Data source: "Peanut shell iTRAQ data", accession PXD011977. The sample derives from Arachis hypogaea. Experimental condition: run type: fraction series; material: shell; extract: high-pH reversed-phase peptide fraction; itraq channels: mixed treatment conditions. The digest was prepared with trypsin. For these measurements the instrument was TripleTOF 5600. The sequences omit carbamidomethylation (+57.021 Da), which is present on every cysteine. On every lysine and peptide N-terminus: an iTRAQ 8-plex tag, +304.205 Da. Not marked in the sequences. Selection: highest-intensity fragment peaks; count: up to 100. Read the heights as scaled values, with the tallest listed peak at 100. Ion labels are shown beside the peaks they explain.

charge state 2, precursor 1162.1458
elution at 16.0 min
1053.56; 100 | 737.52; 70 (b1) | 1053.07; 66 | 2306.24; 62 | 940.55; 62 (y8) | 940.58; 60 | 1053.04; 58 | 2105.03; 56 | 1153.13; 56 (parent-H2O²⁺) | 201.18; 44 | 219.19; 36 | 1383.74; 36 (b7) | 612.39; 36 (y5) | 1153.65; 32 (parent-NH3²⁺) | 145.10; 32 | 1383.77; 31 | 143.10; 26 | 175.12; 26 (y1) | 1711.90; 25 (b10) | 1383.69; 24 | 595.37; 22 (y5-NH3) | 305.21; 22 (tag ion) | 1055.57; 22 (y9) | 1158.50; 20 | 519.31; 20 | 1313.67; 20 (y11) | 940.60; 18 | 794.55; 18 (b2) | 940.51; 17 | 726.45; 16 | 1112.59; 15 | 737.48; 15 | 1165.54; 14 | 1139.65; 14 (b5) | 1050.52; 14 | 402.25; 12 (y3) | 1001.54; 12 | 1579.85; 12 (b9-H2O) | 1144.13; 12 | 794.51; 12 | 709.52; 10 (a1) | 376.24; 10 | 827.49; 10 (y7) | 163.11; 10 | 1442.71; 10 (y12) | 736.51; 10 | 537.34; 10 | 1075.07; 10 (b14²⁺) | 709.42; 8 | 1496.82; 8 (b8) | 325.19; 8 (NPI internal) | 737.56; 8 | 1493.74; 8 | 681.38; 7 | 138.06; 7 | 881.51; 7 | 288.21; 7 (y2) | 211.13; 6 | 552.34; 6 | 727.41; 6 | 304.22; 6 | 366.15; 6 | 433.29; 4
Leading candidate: KGSEEEDITNPINLR, 99%
Chemical formula: C85[13C]14H167N27[15N]2O34; Calculated mass: 2322.2641 Da; Cleavages seen: 12 of 14; Measured neutral mass: 2322.277 Da